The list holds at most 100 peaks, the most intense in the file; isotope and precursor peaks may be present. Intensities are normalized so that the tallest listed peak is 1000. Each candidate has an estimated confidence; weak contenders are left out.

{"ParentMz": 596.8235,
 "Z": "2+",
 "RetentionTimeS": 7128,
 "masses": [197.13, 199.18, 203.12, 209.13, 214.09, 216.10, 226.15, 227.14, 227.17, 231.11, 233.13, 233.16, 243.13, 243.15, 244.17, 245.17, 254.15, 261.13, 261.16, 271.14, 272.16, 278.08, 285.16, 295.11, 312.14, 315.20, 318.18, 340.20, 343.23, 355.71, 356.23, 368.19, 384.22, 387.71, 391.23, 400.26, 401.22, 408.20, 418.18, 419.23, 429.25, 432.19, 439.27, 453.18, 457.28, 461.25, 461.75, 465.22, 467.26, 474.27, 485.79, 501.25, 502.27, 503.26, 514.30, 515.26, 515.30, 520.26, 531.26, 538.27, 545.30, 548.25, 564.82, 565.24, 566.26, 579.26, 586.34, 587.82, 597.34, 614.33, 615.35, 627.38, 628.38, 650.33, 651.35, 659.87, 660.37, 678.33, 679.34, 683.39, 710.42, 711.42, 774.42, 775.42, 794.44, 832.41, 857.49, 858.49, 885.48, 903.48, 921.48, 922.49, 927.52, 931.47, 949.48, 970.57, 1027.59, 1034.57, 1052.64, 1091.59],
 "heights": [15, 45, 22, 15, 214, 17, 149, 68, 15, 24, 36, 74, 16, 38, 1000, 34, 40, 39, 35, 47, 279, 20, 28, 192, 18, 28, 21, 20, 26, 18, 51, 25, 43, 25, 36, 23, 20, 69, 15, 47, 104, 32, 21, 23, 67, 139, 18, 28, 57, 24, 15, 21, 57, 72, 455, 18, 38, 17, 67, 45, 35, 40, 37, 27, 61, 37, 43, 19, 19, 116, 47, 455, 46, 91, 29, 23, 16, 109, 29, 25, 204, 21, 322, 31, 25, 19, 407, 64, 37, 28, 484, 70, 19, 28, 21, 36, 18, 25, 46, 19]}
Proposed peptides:
1. TGIFM(ox)IGGGVPK	99%
Mods: oxidation on M5
Precursor error: +0.2 ppm
Intensity explained: 78%
Backbone bonds with an ion: 10 of 11
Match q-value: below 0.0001
Source protein: Deoxyhypusine synthase-like protein (CT0011, Q8KGF7)
Position in protein: 240-251
Species: Chlorobaculum tepidum
Order not fixed by the main ion series: P11-K12
Matched peaks:
197.13 VP internal
226.15 y2-H2O
227.14 y2-NH3
233.13 M(ox)I-CO internal
233.16 IF-CO internal
244.17 y2
245.17 y2 13C
254.15 b3-H2O
261.13 M(ox)I internal
261.16 IF internal
271.14 GGGV internal
272.16 b3
285.16 IGGG internal
295.11 FM(ox) internal
318.18 GIF internal
343.23 y3
355.71 y8-CH4SO++
387.71 y8++
391.23 a4
400.26 y4
401.22 b4-H2O
408.20 IFM(ox) internal
419.23 b4
429.25 y9-CH4SO++
457.28 y5
461.25 y9++
461.75 y9++ 13C
465.22 GIFM(ox) internal
502.27 b5-CH4SO
514.30 y6
515.30 y6 13C
538.27 a5
548.25 b5-H2O
564.82 parent-CH4SO++
566.26 b5
587.82 parent-H2O++
615.35 b6-CH4SO
627.38 y7
628.38 y7 13C
651.35 a6
679.34 b6
710.42 y8-CH4SO
711.42 y8-CH4SO 13C
774.42 y8
775.42 y8 13C
832.41 b9-H2O
857.49 y9-CH4SO
858.49 y9-CH4SO 13C
885.48 b10-CH4SO
921.48 y9
922.49 y9 13C
931.47 b10-H2O
949.48 b10
970.57 y10-CH4SO
1027.59 y11-CH4SO
1034.57 y10
1091.59 y11

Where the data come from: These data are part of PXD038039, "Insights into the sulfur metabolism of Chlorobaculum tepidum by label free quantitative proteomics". This one is from Chlorobaculum tepidum TLS. Experimental condition: material: whole cell lysate; time: 40 hours post incubation. Digestion: trypsin. Dissociation method: HCD.